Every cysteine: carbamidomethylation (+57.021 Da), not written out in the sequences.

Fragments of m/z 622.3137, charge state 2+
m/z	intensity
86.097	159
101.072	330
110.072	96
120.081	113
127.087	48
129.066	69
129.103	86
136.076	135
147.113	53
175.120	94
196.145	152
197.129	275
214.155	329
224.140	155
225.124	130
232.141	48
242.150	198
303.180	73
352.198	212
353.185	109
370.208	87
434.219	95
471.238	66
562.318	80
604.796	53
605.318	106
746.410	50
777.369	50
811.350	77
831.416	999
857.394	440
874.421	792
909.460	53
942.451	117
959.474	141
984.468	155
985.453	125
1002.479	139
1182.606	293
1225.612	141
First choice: QIQPGDK(carb)MAGR - highly likely, 90%
Calculated mass: 1242.6139 Da | Precursor mass error: -0.8 ppm | Explained intensity: 56% | Measured neutral mass: 1242.613 Da | Residues whose order the peaks leave open: Q1-I2, G5-D6
Assigned peaks: imm. L/I (86.097), a(1) (101.072), internal AG (129.066), y(1) (175.120), a(2) (214.155), b(2)-18 (224.140), b(2)-17 (225.124), y(2) (232.141), b(2) (242.150), y(3) (303.180), b(3)-18 (352.198), b(3)-17 (353.185), b(3) (370.208), y(4) (434.219), y(5) (605.318), y(7) (777.369), y(8)-17 (857.394), y(8) (874.421), y(9)-18 (984.468), y(9)-17 (985.453), y(9) (1002.479)

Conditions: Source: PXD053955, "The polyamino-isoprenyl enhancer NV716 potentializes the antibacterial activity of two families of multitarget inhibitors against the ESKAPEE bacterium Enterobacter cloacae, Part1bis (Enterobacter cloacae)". Taxonomy: Enterobacter cloacae. Recorded for this sample: strain: ATCC 23355; material: cell lysate; extract: streptavidin enrichment of click-labelled proteins. Protein cleavage by trypsin. MS used: Q Exactive Plus. Fragments with a clear isotope pattern were recalculated as singly charged ions.